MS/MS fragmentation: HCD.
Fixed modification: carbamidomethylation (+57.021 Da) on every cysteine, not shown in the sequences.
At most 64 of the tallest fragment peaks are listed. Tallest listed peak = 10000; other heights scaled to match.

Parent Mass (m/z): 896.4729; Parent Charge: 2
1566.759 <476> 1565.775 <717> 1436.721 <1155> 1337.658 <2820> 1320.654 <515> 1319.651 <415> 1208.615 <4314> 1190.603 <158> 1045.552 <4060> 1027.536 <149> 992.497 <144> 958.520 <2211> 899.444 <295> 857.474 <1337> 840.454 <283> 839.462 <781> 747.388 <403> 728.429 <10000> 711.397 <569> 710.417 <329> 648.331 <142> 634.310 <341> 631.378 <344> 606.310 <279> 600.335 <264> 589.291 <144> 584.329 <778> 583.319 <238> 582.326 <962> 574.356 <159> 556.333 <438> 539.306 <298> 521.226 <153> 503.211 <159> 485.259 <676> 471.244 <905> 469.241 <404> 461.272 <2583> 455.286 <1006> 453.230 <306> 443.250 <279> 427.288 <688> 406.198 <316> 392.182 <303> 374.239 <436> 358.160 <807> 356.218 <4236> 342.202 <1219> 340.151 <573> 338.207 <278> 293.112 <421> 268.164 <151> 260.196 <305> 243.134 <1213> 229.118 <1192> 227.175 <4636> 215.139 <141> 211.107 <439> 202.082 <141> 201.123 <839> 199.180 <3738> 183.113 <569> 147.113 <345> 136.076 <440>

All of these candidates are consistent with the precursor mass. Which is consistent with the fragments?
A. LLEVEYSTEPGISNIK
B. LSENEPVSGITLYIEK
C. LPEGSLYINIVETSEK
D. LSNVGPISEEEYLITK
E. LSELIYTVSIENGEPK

A, peptide LLEVEYSTEPGISNIK. The number of matched b and y ions is 19 for A, 2 for B, 1 for C, 2 for D and 4 for E.

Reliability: confident, 99%
Peaks accounted for:
imm. Y: 136.076
y1: 147.113
int. IS-H2O: 183.113
a2: 199.180
int. IS: 201.123
int. SN: 202.082
int. EV-H2O: 211.107
int. LE-CO: 215.139
b2: 227.175
int. EV: 229.118
int. LE: 243.134
y2: 260.196
int. PGI: 268.164
int. EY: 293.112
b3-H2O: 338.207
int. EVE-H2O: 340.151
int. LEV: 342.202
b3: 356.218
int. EVE: 358.160
y3: 374.239
int. VEY: 392.182
a4: 427.288
b4: 455.286
y4: 461.272
int. PGISN: 469.241
int. LEVE: 471.244
int. EVEY: 521.226
a5: 556.333
y5: 574.356
int. PGISNI: 582.326
b5: 584.329
y6: 631.378
y7-H2O: 710.417
y7-NH3: 711.397
y7: 728.429
b6: 747.388
y8-H2O: 839.462
y8: 857.474
y9: 958.520
y10-H2O: 1027.536
y10: 1045.552
y11-H2O: 1190.603
y11: 1208.615
y12-H2O: 1319.651
y12-H2O isotope: 1320.654
y12: 1337.658
y13: 1436.721
y14: 1565.775